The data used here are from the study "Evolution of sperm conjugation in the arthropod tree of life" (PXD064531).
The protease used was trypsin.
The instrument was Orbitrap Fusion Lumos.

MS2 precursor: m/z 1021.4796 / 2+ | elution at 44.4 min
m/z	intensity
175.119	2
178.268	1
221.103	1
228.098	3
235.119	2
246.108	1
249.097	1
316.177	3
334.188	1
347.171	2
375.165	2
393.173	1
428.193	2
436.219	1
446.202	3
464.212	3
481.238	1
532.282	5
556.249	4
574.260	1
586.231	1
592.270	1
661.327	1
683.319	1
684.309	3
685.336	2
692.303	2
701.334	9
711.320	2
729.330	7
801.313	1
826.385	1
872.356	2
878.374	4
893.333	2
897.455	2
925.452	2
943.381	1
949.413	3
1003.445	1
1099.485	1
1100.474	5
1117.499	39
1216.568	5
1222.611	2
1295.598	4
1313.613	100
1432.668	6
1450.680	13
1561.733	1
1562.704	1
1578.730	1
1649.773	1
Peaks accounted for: 175.119: y1, 228.098: b3-H2O, 235.119: int. HP, 246.108: b3, 334.188: int. HPV, 347.171: int. FAQ, 375.165: b4-H2O, 393.173: b4, 436.219: a5, 446.202: b5-H2O, 464.212: b5, 532.282: y5, 574.260: b6-H2O, 586.231: int. PAAGC[Carbamidomethyl]E, 592.270: b6, 661.327: y6, 701.334: a7, 711.320: b7-H2O, 729.330: b7, 826.385: b8, 878.374: y8, 897.455: a9, 925.452: b9, 949.413: y9, 1099.485: y11-H2O, 1100.474: y11-NH3, 1117.499: y11, 1216.568: y12, 1295.598: y13-H2O, 1313.613: y13, 1432.668: y14-H2O, 1450.680: y14, 1578.730: y15, 1649.773: y16
Candidate sequences:
* GSTFAQHPVPAAGC[Carbamidomethyl]ESQAAR (0.99)
Modified residues: carbamidomethylation on C14
Chemical formula: C85H132N28O29S
Matched intensity: 88%
Source protein: Radial spoke head protein 3 homolog (g.36743, A0A1B6GCM0)
Residues the ladder does not order: G1-T3, P10-A11, G13-C14, S16-A19